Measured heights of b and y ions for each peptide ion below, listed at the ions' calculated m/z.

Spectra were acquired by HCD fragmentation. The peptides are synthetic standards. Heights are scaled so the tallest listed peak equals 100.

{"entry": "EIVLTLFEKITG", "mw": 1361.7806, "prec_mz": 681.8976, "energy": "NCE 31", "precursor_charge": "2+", "mass": [243.1339, 290.1711, 342.2024, 404.2342, 418.2660, 454.7580, 455.2864, 511.3000, 547.3086, 556.3341, 669.4182, 694.3770, 807.4611, 816.4866, 908.5088, 1021.5928, 1073.6241, 1120.6613], "i": [100, 9, 65, 1, 32, 2, 12, 4, 24, 11, 2, 57, 40, 2, 64, 36, 2, 21], "ann": ["b2", "y3", "b3", "y7²⁺", "y4", "y8²⁺", "b4", "y9²⁺", "y5", "b5", "b6", "y6", "y7", "b7", "y8", "y9", "b9", "y10"]}

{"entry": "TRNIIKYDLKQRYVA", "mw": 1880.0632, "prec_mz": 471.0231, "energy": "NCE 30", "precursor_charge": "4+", "mass": [189.1234, 258.1561, 372.1990, 382.7243, 439.2664, 445.2664, 466.2697, 485.2831, 496.7798, 502.7798, 508.2878, 510.6352, 559.3218, 564.9896, 578.3115, 598.0125, 598.3671, 623.3693, 636.3464, 642.3589, 698.9010, 726.4621, 764.4413, 765.4492, 877.5254, 992.5524, 1004.5524, 1155.6157], "i": [3, 2, 19, 17, 70, 9, 2, 62, 5, 100, 11, 8, 9, 9, 22, 14, 56, 5, 48, 50, 5, 9, 8, 3, 2, 5, 2, 3], "ann": ["y2", "b2", "b3", "y6²⁺", "y7²⁺", "b7²⁺", "y11³⁺", "b4", "y8²⁺", "b8²⁺", "y4", "b12³⁺", "b9²⁺", "b13³⁺", "y9²⁺", "b14³⁺", "b5", "b10²⁺", "y5", "y10²⁺", "y11²⁺", "b6", "y6", "b12²⁺", "y7", "y8", "b8", "y9"]}

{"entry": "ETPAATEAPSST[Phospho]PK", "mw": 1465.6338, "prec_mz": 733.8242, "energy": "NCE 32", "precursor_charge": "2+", "mass": [147.1128, 231.0975, 244.1656, 470.2245, 618.7791, 696.2964, 767.3335, 896.3761, 997.4238, 1068.4609, 1139.4980, 1236.5508], "i": [24, 30, 29, 19, 82, 86, 51, 24, 90, 100, 32, 42], "ann": ["y1", "b2", "y2", "b5", "y12²⁺", "y6", "y7", "y8", "y9", "y10", "y11", "y12"]}

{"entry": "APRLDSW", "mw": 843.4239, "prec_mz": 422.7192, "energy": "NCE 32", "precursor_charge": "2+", "mass": [205.0972, 292.1292, 325.1983, 387.2007, 438.2823, 553.3093, 640.3413, 676.3413, 773.3940], "i": [48, 16, 13, 5, 6, 100, 55, 14, 25], "ann": ["y1", "y2", "b3", "y6²⁺", "b4", "b5", "b6", "y5", "y6"]}

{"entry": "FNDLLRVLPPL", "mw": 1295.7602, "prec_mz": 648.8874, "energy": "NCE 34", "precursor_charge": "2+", "mass": [229.1547, 262.1186, 326.2074, 377.1456, 380.2110, 429.7452, 490.2296, 534.8137, 694.4610, 759.4148, 807.5451, 858.4832, 920.6292, 971.5673, 1035.6561, 1149.6990], "i": [49, 4, 100, 7, 5, 3, 1, 2, 3, 11, 5, 17, 3, 46, 6, 1], "ann": ["y2", "b2", "y3", "b3", "b6²⁺", "b7²⁺", "b4", "b9²⁺", "y6", "b6", "y7", "b7", "y8", "b8", "y9", "y10"]}

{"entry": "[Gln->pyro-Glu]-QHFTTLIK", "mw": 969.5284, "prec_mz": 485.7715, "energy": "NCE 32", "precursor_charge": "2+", "mass": [147.1128, 249.0982, 260.1969, 412.7187, 430.2554, 474.3286, 497.2143, 722.4447], "i": [57, 100, 1, 1, 5, 24, 66, 40], "ann": ["y1", "b2", "y2", "b7²⁺", "y7²⁺", "y4", "b4", "y6"]}

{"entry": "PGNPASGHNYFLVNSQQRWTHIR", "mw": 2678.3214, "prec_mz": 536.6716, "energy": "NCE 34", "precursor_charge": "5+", "mass": [155.0815, 175.1190, 213.1346, 269.1244, 288.2030, 359.6670, 366.1772, 416.6884, 425.2619, 434.7487, 437.2143, 498.2201, 498.7780, 524.2463, 526.3096, 562.8073, 571.7543, 606.3232, 628.2964, 663.3447, 712.3889, 712.8789, 718.3267, 748.3787, 769.4210, 772.0578, 804.4087, 832.3696, 842.9551, 924.4868, 981.5083, 995.4330, 1142.5013], "i": [17, 22, 1, 34, 6, 6, 7, 34, 6, 2, 4, 56, 7, 1, 5, 9, 22, 38, 5, 100, 6, 43, 5, 4, 16, 2, 2, 3, 9, 5, 4, 3, 4], "ann": ["b2", "y1", "y3²⁺", "b3", "y2", "b8²⁺", "b4", "b9²⁺", "y3", "y6²⁺", "b5", "b10²⁺", "y7²⁺", "b6", "y4", "y8²⁺", "b11²⁺", "y9²⁺", "b12²⁺", "y10²⁺", "y5", "y11²⁺", "b8", "y18³⁺", "y12²⁺", "y19³⁺", "y20³⁺", "b9", "y13²⁺", "y14²⁺", "y15²⁺", "b10", "b11"]}

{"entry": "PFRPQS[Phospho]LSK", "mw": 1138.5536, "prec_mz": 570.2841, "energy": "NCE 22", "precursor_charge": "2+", "mass": [147.1128, 234.1448, 245.1284, 347.2289, 401.2296, 497.2313, 514.2272, 626.3409, 739.3386, 906.4233, 993.4554], "i": [41, 57, 9, 33, 100, 12, 17, 32, 92, 25, 33], "ann": ["y1", "y2", "b2", "y3", "b3", "b8²⁺", "y4", "b5", "y6", "b7", "b8"]}

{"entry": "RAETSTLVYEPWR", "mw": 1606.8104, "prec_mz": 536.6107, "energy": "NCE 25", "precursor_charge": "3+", "mass": [175.1190, 229.6292, 323.6614, 375.6821, 380.2034, 425.2163, 429.7376, 458.2510, 511.2693, 532.2822, 545.2678, 587.2936, 646.3155, 750.3569, 759.3995, 849.4254, 858.4680, 962.5094, 1021.5313, 1150.5891], "i": [6, 6, 2, 10, 10, 5, 8, 51, 2, 2, 4, 28, 43, 100, 83, 29, 38, 4, 4, 2], "ann": ["y1", "y3²⁺", "b6²⁺", "y5²⁺", "b7²⁺", "y6²⁺", "b8²⁺", "y3", "b9²⁺", "y8²⁺", "b5", "y4", "b6", "y5", "b7", "y6", "b8", "y7", "b9", "y9"]}

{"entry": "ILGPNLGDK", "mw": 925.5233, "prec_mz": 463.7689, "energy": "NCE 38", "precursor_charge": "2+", "mass": [147.1128, 227.1754, 262.1397, 284.1969, 319.1612, 322.1741, 432.2453, 495.2926, 546.2882, 643.3409, 700.3624, 813.4465], "i": [11, 15, 11, 2, 42, 7, 43, 4, 16, 33, 100, 29], "ann": ["y1", "b2", "y2", "b3", "y3", "y6²⁺", "y4", "b5", "y5", "y6", "y7", "y8"]}